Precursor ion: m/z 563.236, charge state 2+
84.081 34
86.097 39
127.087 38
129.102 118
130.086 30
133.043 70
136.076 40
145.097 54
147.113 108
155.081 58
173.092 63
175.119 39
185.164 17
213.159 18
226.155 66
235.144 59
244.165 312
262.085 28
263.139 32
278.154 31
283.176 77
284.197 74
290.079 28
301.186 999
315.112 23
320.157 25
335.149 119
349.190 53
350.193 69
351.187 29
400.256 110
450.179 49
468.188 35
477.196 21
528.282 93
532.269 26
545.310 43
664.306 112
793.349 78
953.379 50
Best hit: ATC[Carbamidomethyl]ETIDC[Carbamidomethyl]R (near certain)
Elemental formula: C42H72N14O18S2 | Calculated mass: 1124.4590 Da | Matched intensity: 24% | Bond coverage: 6 of 8 | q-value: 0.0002 | Protein match: Follistatin-like domain-containing protein (100302002, A0A7M6URK7) | Organism: Nasonia vitripennis | Neutral mass: 1124.457 Da | Order taken from the database: A1-T2, T5-I6
Fragment ions: 175.119: y1, 335.149: y2, 450.179: y3, 664.306: y5, 793.349: y6, 953.379: y7, 477.196: y7++, 173.092: b2, 468.188: y7-H2O++, 155.081: b2-H2O, 315.112: b3-H2O, 145.097: a2, 86.097: L/I immonium, 133.043: C(cam) immonium

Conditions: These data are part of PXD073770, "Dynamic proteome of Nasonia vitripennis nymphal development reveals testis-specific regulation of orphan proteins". The sample was obtained from Nasonia vitripennis. Proteolytic enzyme: trypsin. These spectra were measured on Q Exactive HF.